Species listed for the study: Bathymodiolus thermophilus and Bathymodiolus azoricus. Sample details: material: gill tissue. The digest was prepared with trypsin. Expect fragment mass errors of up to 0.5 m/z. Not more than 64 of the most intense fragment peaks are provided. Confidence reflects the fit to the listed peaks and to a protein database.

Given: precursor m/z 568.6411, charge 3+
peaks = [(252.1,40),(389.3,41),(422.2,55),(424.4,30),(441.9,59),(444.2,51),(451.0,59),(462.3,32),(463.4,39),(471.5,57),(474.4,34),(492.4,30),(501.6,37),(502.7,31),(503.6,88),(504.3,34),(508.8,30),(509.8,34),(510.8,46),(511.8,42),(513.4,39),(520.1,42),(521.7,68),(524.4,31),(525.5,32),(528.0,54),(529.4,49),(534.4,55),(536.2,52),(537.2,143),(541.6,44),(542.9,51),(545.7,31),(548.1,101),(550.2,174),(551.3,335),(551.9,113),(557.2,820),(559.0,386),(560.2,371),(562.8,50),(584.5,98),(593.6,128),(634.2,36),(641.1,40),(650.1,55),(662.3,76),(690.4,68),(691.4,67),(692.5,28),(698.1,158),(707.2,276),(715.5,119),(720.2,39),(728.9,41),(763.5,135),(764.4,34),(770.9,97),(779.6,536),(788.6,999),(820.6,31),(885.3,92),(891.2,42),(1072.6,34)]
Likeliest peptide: KYNIIATHTQATNTK, 0.99
Chemical formula: C74H122N22O24
Calculated mass: 1702.9002 Da
Intensity explained: 40%
Backbone bonds with an ion: 10 of 14
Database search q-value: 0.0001
Precursor neutral mass: 1702.901 Da
Residues the ladder does not order: N3-I4, A6-H8, T12-N13
Interpreted peaks:
| m/z | ion |
|---|---|
| 463.4 | y4 |
| 534.4 | y5 |
| 537.2 | y10²⁺ |
| 584.5 | y11-H2O²⁺ |
| 593.6 | y11²⁺ |
| 662.3 | y6 |
| 698.1 | y13-H2O²⁺ |
| 707.2 | y13²⁺ |
| 728.9 | b13²⁺ |
| 763.5 | y7 |
| 764.4 | y7 iso1 |
| 770.9 | b14-NH3²⁺ or b14-H2O²⁺ |
| 779.6 | b14²⁺ |
| 788.6 | y14²⁺ |
| 1072.6 | y10 |